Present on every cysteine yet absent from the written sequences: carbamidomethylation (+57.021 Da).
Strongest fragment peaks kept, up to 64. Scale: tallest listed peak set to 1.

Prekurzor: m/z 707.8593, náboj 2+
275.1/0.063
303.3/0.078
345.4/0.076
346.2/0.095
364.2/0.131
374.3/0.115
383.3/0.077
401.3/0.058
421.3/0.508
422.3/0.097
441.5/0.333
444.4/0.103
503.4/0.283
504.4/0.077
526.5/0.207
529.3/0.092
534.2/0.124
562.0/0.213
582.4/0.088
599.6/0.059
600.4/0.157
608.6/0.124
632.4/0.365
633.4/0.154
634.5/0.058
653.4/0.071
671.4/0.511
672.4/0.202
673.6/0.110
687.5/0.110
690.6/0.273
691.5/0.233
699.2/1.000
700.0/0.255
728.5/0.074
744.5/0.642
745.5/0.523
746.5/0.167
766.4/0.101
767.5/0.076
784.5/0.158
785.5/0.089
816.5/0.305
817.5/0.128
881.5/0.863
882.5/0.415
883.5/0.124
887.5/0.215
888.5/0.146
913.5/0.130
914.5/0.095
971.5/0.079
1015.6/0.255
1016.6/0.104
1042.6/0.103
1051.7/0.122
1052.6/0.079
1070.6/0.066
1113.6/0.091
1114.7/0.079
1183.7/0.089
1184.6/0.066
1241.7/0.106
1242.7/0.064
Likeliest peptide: [Formyl]-YTAGIHGNEVLGR, 0.90
Modifications: formylation on the N-terminus; Elemental formula: C61H95N19O20; Protein's organism: Homo sapiens; Order taken from the database: Y1-T2, N8-E9, G12-R13
Assignments:
345.4 y3
444.4 y4
687.5 y6
744.5 y7
881.5 y8
441.5 y8²⁺
1051.7 y10
526.5 y10²⁺
562.0 y11²⁺
364.2 b3
421.3 b4
534.2 b5
671.4 b6
728.5 b7
971.5 b9
1070.6 b10
1183.7 b11
275.1 b2-H2O
346.2 b3-H2O
653.4 b6-H2O
1042.6 a10
699.2 precursor-H2O²⁺
422.3 b4+i
672.4 b6+i
882.5 y8+i
1184.6 b11+i

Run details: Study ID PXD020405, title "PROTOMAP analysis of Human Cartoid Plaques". Derived from Homo sapiens. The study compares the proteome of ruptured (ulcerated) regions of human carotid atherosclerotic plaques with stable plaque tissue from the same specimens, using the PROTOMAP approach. Sample conditions: material: carotid atherosclerotic plaque tissue; clinical group: carotid atherosclerosis; method: SDS-PAGE in-gel tryptic digest, label-free LC-MS/MS; fraction: gel band 2. Enzyme: trypsin. Note that fragmentation was by CID. MS2 resolution: low (0.5 m/z tolerance).